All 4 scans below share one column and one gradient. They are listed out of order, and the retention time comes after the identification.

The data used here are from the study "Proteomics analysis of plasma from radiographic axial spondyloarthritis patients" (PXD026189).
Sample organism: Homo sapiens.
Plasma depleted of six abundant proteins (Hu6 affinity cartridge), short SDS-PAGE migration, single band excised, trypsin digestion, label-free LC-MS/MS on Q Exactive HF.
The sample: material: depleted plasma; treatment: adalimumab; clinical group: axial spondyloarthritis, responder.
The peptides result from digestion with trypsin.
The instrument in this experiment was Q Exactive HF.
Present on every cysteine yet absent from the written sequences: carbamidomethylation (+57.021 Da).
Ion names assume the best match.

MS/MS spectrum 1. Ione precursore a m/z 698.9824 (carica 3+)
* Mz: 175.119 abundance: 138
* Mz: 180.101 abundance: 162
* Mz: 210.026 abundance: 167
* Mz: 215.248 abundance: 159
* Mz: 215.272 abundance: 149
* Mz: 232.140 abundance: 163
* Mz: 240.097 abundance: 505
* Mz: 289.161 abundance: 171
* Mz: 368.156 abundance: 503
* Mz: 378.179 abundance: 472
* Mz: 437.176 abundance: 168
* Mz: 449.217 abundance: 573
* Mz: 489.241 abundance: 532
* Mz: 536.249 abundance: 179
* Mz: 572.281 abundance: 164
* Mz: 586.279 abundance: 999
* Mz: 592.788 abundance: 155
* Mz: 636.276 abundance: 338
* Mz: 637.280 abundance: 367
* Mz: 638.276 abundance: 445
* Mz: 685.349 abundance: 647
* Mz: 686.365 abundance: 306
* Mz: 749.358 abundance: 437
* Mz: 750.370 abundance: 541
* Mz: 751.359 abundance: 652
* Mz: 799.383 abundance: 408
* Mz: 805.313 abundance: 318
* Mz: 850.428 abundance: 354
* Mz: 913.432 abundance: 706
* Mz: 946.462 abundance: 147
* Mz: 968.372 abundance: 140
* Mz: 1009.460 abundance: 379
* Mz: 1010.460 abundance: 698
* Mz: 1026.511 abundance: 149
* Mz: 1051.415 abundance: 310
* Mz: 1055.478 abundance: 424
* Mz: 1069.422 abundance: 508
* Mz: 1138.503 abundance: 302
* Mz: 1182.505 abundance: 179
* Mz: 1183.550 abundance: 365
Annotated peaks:
378.18,y3+
449.22,y4+
586.28,y5+
685.35,y6+
799.38,y7+
805.31,b7+
913.43,y8+
968.37,b8+
1026.51,y9+
1051.42,b9-H2O+
1069.42,b9+
1182.51,b10+
Plausible peptides:
1. EAM[+15.9949]ERGDYTLNNVHACAK	0.99
RT: 23.1 min

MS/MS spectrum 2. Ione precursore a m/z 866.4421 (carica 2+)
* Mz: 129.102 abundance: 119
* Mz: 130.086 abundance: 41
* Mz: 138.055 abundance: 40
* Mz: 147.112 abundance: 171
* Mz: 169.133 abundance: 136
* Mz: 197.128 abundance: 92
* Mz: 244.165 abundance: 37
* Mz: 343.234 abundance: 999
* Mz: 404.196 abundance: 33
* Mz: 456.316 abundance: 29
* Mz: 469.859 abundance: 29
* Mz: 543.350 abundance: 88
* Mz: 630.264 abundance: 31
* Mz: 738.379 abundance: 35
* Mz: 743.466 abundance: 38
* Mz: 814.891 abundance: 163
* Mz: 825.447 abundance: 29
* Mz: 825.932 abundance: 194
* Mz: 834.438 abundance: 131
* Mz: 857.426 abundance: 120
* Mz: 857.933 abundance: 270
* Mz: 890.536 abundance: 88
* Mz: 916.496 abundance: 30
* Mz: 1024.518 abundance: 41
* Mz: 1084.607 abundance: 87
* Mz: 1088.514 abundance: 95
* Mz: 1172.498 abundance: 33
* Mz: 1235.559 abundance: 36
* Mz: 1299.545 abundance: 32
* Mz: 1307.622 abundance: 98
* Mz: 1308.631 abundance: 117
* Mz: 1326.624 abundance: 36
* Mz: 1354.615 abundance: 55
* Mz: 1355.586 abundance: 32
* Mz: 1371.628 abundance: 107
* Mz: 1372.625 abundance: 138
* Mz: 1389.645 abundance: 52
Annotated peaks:
129.10,y1-H2O+
130.09,y1-NH3+
147.11,y1+
169.13,int PV-CO
197.13,int PV
343.23,y3+
456.32,y4+
543.35,y5+
743.47,y7+
834.44,precursor-CH4SO++
857.43,precursor-H2O++
857.93,precursor-NH3++
890.54,y8+
1084.61,y10+
1172.50,b10-NH3+
1371.63,b12-H2O+
1372.63,b12-NH3+
1389.65,b12+
Plausible peptides:
1. QEDM[+15.9949]KGHFSISIPVK	0.99
RT: 42.0 min

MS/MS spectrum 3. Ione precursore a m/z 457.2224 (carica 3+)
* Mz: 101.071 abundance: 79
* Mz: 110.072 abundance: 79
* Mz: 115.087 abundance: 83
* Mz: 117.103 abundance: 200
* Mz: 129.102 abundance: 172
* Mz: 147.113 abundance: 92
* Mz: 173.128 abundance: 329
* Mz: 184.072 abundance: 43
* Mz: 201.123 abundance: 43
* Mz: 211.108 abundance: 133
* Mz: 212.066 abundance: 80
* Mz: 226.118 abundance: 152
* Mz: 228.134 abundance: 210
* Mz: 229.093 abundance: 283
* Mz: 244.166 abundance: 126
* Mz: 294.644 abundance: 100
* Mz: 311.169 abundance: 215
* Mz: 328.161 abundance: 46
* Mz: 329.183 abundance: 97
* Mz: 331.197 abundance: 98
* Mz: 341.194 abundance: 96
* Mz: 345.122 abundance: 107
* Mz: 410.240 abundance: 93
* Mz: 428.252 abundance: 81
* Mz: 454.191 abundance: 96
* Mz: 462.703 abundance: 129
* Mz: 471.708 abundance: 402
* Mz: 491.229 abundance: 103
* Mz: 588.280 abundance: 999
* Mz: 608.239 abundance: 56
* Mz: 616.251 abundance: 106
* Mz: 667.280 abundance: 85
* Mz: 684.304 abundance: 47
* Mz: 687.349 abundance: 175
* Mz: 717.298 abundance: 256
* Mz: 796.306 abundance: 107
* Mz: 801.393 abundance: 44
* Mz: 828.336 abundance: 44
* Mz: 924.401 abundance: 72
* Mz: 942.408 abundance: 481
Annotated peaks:
101.07,imm Q
110.07,imm H
129.10,y1-H2O+
147.11,y1+
173.13,int TV-CO
201.12,int TV
211.11,b2-NH3+
226.12,int PQ
228.13,b2+
311.17,b3-H2O+
329.18,b3+
341.19,y3+
410.24,b4-H2O+
428.25,b4+
462.70,y8-H2O++
471.71,y8++
616.25,y5+
717.30,y6+
828.34,y7-NH3+
924.40,y8-H2O+
942.41,y8+
Plausible peptides:
1. VQTVPQTCDGHK	0.99
RT: 11.6 min

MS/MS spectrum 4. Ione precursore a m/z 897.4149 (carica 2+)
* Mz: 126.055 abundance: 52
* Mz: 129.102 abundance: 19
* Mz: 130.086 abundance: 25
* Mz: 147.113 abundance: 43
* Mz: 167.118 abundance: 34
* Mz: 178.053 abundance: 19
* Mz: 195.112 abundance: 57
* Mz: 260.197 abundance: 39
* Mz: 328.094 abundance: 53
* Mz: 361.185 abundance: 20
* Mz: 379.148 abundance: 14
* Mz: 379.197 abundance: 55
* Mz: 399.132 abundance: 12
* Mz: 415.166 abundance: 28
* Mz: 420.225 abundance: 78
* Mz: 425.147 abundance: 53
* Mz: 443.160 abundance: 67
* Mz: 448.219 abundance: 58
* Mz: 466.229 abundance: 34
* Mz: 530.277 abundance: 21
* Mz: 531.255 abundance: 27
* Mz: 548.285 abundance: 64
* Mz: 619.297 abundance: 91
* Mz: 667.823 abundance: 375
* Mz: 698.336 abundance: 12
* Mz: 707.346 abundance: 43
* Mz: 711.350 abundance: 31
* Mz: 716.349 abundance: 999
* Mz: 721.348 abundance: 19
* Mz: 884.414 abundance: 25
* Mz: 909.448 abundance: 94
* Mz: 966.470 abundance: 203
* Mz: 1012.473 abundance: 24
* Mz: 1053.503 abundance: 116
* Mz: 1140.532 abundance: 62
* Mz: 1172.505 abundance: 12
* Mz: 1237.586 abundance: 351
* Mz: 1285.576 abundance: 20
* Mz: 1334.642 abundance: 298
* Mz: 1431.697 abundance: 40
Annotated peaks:
129.10,y1-H2O+
130.09,y1-NH3+
147.11,y1+
167.12,int PP-CO
195.11,int PP
260.20,y2+
379.20,int PPPS
420.23,y3+
466.23,int PPPSS
530.28,y4-H2O+
531.26,y4-NH3+
548.29,y4+
619.30,y11++
667.82,y12++
707.35,y13-H2O++
711.35,y5+
716.35,y13++
909.45,y7+
966.47,y8+
1053.50,y9+
1140.53,y10+
1237.59,y11+
1334.64,y12+
1431.70,y13+
Plausible peptides:
1. CTTPPPSSGPTYQCLK	0.99
RT: 55.8 min